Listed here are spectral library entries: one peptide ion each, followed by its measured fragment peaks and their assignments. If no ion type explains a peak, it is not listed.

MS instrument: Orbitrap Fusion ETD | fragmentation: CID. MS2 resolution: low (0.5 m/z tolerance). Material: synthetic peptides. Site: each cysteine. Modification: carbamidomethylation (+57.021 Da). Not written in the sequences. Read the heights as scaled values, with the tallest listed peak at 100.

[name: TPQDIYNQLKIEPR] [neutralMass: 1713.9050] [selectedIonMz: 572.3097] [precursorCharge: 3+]
m/z	intensidad	asignación
175.2	2.0	y1
199.2	3.1	b2
272.2	36.5	y2
401.2	3.1	y3
442.3	7.3	b4
443.2	1.8	b4 isotope
499.5	9.3	y8(2+)
506.6	13.6	y12(3+)
514.3	9.7	y4
515.3	3.2	y4 isotope
538.9	100.0	y13(3+)
555.3	9.1	b5
566.4	11.6	prec-H2O(3+)
581.0	22.9	y9(2+)
637.3	9.7	y10(2+)
642.4	5.9	y5
658.0	4.2	b11(2+)
695.1	47.3	y11(2+)
700.4	2.7	b6-H2O
718.3	2.3	b6
722.6	27.4	b12(2+)
758.8	28.3	y12(2+)
807.6	4.8	y13(2+)
960.4	1.9	b8
1073.5	2.7	b9
Match probability: 0.99

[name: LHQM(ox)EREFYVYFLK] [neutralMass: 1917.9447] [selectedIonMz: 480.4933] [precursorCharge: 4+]
m/z	intensidad	asignación
285.8	11.4	y4(2+)
407.3	9.6	y3
450.6	11.0	b10(3+)
462.2	10.2	b7-H2O(2+) or b7-NH3(2+)
544.5	21.8	b8(2+)
570.3	43.4	y4
571.3	16.1	y4 isotope
626.0	100.0	b9(2+)
669.5	9.4	y5
670.4	4.5	y5 isotope
675.6	34.5	b10(2+)
757.0	3.7	b11(2+)
Match probability: 0.98